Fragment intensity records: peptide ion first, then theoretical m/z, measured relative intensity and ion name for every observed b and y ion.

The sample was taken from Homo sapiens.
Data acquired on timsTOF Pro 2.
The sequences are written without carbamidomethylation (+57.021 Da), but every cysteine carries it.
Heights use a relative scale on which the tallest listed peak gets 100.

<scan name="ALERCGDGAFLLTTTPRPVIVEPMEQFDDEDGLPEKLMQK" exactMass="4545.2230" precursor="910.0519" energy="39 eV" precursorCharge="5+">
<mz_array>401.6793 519.2960 522.2995 539.2427 595.7848 647.3909 652.3268 701.8478 702.8506 753.3745 759.3613 802.3512 859.3727 873.4863 896.9247 930.4098 1043.5918 1075.4927 1077.4781 1085.0779 1134.6121 1140.0139 1158.6188 1189.5482 1190.5623 1199.1334 1404.6940 1517.7152</mz_array>
<intensity_array>100.0 67.9 85.7 81.4 82.1 77.1 65.7 80.0 60.0 71.4 72.1 40.0 44.3 56.4 42.8 42.8 30.7 52.1 53.6 47.9 60.0 52.9 55.0 53.6 41.4 71.4 50.0 62.8</intensity_array>
<ion>"b7++" "y4" "y9++" "b10++" "b11++" "y5" "b12++" "y12++" "b13++" "b14++" "y13++" "b7" "b8" "y7" "y15++" "b9" "y9" "y18++" "b10" "b20++" "b21++" "y19++" "y10" "y20++" "b11" "b22++" "b13" "y13"</ion>
</scan>

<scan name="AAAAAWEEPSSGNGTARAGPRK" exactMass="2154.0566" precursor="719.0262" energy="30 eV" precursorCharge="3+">
<mz_array>285.1557 356.1928 514.2914 542.2722 542.8021 586.3182 671.3148 678.3605 742.8818 800.3574 807.4031 900.4428 935.9614 971.4799 1006.9985</mz_array>
<intensity_array>40.3 62.5 24.9 47.5 42.0 10.5 34.3 71.3 66.8 34.3 100.0 62.5 36.5 45.8 59.1</intensity_array>
<ion>"b4" "b5" "y10++" "b6" "y11++" "y12++" "b7" "y14++" "y15++" "b8" "y16++" "y17++" "y18++" "y19++" "y20++"</ion>
</scan>

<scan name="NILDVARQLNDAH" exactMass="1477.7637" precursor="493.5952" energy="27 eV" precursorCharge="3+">
<mz_array>342.1408 427.2174 456.1837 462.7359 512.2701 555.3137 569.7836 626.3256 626.3508 626.8359 682.8677</mz_array>
<intensity_array>17.1 22.4 23.3 27.0 54.6 9.9 76.1 100.0 32.0 42.6 44.1</intensity_array>
<ion>"y3" "y7++" "y4" "y8++" "y9++" "b5" "y10++" "y11++" "b6" "b11++" "y12++"</ion>
</scan>

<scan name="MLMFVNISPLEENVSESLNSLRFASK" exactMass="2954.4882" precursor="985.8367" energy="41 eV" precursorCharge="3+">
<mz_array>245.1318 376.1723 523.2407 622.3091 736.3521 849.4362 936.4681 1010.5209 1054.0370 1110.5790 1167.6005 1217.1346 1290.6688 1356.1891 1551.8125</mz_array>
<intensity_array>60.3 56.2 76.6 57.9 68.4 46.2 100.0 84.2 38.6 38.6 38.0 61.4 39.8 40.4 38.6</intensity_array>
<ion>"b2" "b3" "b4" "b5" "b6" "b7" "b8" "y18++" "y19++" "y20++" "y21++" "y22++" "y23++" "y24++" "y14"</ion>
</scan>

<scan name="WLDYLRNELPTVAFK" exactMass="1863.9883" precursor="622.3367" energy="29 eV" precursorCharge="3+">
<mz_array>365.2183 545.7695 565.3344 662.3872 725.9062 775.4713 783.4197 839.9618 1203.6157</mz_array>
<intensity_array>84.9 100.0 57.6 74.1 66.9 51.8 92.8 67.6 53.2</intensity_array>
<ion>"y3" "b8++" "y5" "y6" "y12++" "y7" "y13++" "y14++" "b9"</ion>
</scan>

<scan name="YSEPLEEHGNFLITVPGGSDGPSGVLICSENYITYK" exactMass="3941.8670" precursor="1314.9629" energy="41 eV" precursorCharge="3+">
<mz_array>411.2238 524.3079 1107.5228 1156.4906 1290.6035 1320.6649</mz_array>
<intensity_array>74.3 58.4 100.0 67.2 20.3 31.9</intensity_array>
<ion>"y3" "y4" "y21++" "b10" "y10" "y25++"</ion>
</scan>